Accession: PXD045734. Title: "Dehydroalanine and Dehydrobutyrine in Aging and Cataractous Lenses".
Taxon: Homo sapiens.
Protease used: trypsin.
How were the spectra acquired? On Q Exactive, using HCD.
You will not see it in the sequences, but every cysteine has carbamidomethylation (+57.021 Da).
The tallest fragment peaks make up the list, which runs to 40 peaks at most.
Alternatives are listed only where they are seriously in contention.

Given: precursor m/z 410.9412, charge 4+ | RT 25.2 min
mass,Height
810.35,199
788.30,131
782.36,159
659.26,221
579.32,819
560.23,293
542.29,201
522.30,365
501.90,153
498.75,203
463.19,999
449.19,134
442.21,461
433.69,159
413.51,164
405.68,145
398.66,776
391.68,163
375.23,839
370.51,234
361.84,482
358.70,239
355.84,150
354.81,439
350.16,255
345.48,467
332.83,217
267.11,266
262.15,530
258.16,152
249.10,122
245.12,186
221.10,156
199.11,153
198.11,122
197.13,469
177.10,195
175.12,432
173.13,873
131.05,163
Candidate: HEERQ[Deamidated]DEHGFISR
Match confidence: fairly confident, 95%
Formula: C68H101N23O25 | Calculated monoisotopic mass: 1639.7339 Da | Mass error: +1.1 ppm | Backbone bonds with an ion: 9 of 12 | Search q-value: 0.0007 | From protein: Alpha-crystallin B chain (CRYAB, P02511) | Location: 104-116 | Species: Homo sapiens | Precursor neutral mass: 1639.736 Da
Marked peaks: 175.12 y1, 245.12 y2-NH3, 249.10 b2-H2O, 262.15 y2, 267.11 b2, 354.81 b8^3, 358.70 y6^2, 375.23 y3, 398.66 b6^2, 463.19 b7^2, 501.90 y12^3, 522.30 y4, 560.23 b9^2, 579.32 y5